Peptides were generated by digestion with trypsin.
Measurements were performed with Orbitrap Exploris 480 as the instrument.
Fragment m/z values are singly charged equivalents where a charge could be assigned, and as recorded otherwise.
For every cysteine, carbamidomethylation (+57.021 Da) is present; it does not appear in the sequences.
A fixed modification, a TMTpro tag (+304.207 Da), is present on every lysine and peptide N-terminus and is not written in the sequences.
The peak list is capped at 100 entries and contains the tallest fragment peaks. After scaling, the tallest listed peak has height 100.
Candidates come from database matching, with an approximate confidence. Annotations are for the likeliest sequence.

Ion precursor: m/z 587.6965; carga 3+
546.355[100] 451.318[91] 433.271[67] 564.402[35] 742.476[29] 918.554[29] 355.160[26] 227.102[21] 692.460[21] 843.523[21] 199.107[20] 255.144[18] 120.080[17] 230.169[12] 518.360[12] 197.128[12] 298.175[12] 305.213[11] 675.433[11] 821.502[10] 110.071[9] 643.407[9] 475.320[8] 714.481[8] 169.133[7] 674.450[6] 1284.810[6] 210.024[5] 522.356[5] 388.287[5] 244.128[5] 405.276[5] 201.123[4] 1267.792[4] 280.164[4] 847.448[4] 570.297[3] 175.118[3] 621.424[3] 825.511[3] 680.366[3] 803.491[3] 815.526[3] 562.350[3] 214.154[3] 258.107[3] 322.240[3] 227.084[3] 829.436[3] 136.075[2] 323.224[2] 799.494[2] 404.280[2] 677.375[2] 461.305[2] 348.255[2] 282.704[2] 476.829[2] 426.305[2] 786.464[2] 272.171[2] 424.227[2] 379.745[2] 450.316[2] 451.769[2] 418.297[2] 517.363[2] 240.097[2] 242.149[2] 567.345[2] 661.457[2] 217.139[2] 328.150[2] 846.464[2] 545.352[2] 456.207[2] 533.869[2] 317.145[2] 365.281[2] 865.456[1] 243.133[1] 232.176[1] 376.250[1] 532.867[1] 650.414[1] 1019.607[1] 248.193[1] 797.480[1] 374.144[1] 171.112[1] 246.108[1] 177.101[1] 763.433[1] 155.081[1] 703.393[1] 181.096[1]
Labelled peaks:
451.318: y1 +K
564.402: y2 +I
282.704: y2++
692.460: y3 +Q
821.502: y4 +E
918.554: y5 +P
1019.607: y6 +T
433.271: b1 +Q
546.355: b2 +I
643.407: b3 +P
742.476: b4 +V
843.523: b5 +T
674.450: y3-H2O
675.433: y3-NH3
803.491: y4-H2O
825.511: b5-H2O
405.276: a1
518.360: a2
714.481: a4
815.526: a5
169.133: int(PV-CO)
171.112: int(TP-CO)
181.096: int(TP-H2O)
197.128: int(PV)
199.107: int(TP)
201.123: int(VT)
214.154: int(QI-CO)
227.102: int(PE)
240.097: int(EQ-H2O)
242.149: int(QI)
258.107: int(EQ)
280.164: int(PVT-H2O)
298.175: int(PVT)
328.150: int(TPE)
355.160: int(PEQ)
456.207: int(TPEQ)
305.213: cleaved tag
Candidates, best first:
1. QIPVTPEQIK, 95%
Molecular formula: C68[13C]14H139N15[15N]4O22; Theoretical neutral mass: 1760.0693 Da; Precursor error: -0.9 ppm; Matched intensity: 76%; Neutral mass: 1760.068 Da